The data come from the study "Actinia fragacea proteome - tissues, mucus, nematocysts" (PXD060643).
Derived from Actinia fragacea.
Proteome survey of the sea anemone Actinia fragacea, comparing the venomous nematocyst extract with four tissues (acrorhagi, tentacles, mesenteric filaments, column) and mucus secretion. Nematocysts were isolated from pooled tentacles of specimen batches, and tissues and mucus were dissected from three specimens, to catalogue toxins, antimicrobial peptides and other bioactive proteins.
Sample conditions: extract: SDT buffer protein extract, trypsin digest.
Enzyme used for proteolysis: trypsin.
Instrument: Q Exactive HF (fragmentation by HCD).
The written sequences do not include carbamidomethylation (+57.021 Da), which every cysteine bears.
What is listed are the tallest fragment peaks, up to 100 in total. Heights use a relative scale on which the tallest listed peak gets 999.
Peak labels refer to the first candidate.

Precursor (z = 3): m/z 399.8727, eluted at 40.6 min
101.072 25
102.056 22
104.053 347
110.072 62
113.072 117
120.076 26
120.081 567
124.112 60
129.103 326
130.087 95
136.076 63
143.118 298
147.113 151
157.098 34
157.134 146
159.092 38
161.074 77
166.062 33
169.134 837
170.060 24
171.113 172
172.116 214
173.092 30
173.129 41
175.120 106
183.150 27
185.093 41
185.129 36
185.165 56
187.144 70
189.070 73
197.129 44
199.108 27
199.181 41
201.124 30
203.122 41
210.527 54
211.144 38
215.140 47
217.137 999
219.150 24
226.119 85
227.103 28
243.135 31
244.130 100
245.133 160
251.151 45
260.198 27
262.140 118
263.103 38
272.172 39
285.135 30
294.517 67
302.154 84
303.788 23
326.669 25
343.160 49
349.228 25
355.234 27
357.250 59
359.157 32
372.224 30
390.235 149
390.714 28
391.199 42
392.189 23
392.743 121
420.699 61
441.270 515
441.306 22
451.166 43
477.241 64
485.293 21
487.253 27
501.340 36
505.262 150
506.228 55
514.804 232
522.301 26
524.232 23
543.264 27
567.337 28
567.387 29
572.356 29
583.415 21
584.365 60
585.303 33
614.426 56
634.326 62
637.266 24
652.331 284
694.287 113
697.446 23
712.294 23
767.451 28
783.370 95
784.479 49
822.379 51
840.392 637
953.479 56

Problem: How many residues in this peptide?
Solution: The peptide has 10 residues.

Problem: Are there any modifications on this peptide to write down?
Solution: None to report.

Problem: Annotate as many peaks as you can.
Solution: M immonium 104.053, F immonium 120.081, y1-H2O 129.103, y1-NH3 130.087, internal IG-CO 143.118, y1 147.113, internal GM-CO 161.074, internal IG 171.113, internal GM 189.070, a2 217.137, y2-H2O 244.130, b2 245.133, y2 262.140, internal FD 263.103, internal MIG 302.154, y5^2 326.669, internal DKD 359.157, y3-H2O 372.224, y3 390.235, internal FDK 391.199, y6^2 392.189, y7^2 420.699, internal GMFD 451.166, y8^2 477.241, y4-H2O 487.253, y4 505.262, internal FDKD 506.228, y5-H2O 634.326, y5 652.331, y6 783.370, y7-H2O 822.379, y7 840.392, y8 953.479

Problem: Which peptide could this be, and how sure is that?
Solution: LMIGMFDKDK, secure

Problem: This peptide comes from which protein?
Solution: Peflin (LOC116298906, A0A6P8I7V8, Actinia tenebrosa), residues 104 to 113.

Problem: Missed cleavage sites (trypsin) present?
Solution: missed=1; after K8.

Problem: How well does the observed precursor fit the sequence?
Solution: The theoretical m/z is 399.8717, which gives an error of +2.4 ppm.

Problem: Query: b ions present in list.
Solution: b2.